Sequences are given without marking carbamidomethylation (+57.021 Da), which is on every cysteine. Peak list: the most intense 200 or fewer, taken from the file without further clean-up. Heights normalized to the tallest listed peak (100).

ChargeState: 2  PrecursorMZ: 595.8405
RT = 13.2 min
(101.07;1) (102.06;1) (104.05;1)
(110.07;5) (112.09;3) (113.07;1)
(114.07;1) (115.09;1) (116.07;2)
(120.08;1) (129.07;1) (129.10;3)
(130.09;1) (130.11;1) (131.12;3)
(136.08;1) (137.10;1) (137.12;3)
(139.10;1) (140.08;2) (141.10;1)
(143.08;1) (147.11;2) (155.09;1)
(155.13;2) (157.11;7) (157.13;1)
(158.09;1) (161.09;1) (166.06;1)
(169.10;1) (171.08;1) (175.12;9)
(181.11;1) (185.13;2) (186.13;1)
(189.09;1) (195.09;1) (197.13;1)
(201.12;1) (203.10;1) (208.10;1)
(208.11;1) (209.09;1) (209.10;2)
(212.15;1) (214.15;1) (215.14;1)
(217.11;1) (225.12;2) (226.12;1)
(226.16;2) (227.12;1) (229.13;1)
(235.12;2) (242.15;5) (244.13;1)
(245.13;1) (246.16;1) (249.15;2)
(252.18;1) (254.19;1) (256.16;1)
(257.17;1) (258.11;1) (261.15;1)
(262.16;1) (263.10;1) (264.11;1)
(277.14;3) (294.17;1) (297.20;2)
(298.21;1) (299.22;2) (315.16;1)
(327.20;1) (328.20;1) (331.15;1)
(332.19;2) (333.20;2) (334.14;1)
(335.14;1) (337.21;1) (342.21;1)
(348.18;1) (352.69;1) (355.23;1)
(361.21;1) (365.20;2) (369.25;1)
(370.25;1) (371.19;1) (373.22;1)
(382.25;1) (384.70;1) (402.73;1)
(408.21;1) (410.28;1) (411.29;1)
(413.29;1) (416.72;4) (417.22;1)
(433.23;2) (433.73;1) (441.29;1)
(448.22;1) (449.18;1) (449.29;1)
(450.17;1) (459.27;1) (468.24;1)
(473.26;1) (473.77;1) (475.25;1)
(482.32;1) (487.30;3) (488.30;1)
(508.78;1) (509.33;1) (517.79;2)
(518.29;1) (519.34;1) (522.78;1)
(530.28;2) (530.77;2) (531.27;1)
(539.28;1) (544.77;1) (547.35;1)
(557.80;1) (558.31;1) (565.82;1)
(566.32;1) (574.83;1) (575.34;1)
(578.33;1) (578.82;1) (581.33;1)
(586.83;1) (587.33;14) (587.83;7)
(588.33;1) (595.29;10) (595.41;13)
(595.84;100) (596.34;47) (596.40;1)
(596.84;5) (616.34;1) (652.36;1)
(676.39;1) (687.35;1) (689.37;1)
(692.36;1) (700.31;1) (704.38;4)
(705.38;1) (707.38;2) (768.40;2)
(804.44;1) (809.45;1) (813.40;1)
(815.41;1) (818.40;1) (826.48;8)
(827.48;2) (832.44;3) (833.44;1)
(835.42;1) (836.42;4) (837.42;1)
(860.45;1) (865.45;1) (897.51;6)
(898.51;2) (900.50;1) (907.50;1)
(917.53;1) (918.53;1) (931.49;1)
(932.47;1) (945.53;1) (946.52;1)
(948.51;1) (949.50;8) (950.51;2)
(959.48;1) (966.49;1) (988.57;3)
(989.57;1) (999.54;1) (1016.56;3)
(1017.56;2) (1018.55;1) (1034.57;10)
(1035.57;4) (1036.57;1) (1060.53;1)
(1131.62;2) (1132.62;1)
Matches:
1. RHAPIEQLAR, confident
Modifications: none
Elemental formula: C51H87N19O14
Theoretical neutral mass: 1189.6680 Da
Error: -1.3 ppm
Cleavages seen: 8 of 9
Protein match: Protein numb homolog (NUMB, P49757)
Residues: 264-273
Taxon: Homo sapiens
Residues whose order the peaks leave open: P4-I5
Marked peaks: 101.07: immonium Q; 102.06: immonium E; 110.07: immonium H; 112.09: immonium R-NH3; 141.10: internal AP-CO; 157.11: y1-H2O; 157.13: internal LA-CO; 158.09: y1-NH3; 169.10: internal AP; 175.12: y1; 181.11: internal HA-CO; 185.13: internal LA; 209.10: internal HA; 214.15: internal QL-CO; 229.13: y2-NH3; 242.15: internal QL; 246.16: y2; 258.11: internal EQ; 277.14: b2-NH3; 294.17: b2; 337.21: a3; 342.21: y3-NH3; 348.18: b3-NH3; 352.69: b6^2; 365.20: b3; 371.19: internal IEQ; 408.21: b7-NH3^2; 416.72: b7^2; 417.22: b7^2 M+1; 468.24: internal PIEQ; 473.26: b8^2; 473.77: b8^2 M+1; 487.30: y4; 488.30: y4 M+1; 508.78: b9^2; 517.79: y9^2; 518.29: y9^2 M+1; 547.35: a5; 575.34: b5; 581.33: internal PIEQL; 586.83: precursor-H2O^2; 587.33: precursor-NH3^2; 587.83: precursor-NH3^2 M+1; 588.33: precursor-NH3^2 M+2; 595.84: precursor^2; 596.34: precursor^2 M+1; 596.84: precursor^2 M+2; 616.34: y5; 652.36: internal PIEQLA; 676.39: a6; 687.35: b6-NH3; 704.38: b6; 705.38: b6 M+1; 804.44: a7; 809.45: y7-NH3; 815.41: b7-NH3; 826.48: y7; 827.48: y7 M+1; 832.44: b7; 833.44: b7 M+1; 897.51: y8; 898.51: y8 M+1; 917.53: a8; 918.53: a8 M+1; 945.53: b8; 946.52: b8 M+1; 988.57: a9; 989.57: a9 M+1; 1016.56: b9; 1017.56: b9 M+1; 1018.55: b9 M+2; 1034.57: y9; 1035.57: y9 M+1

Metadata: The biological material was derived from Homo sapiens. Proteins were cut into peptides with trypsin. Fragmentation: HCD.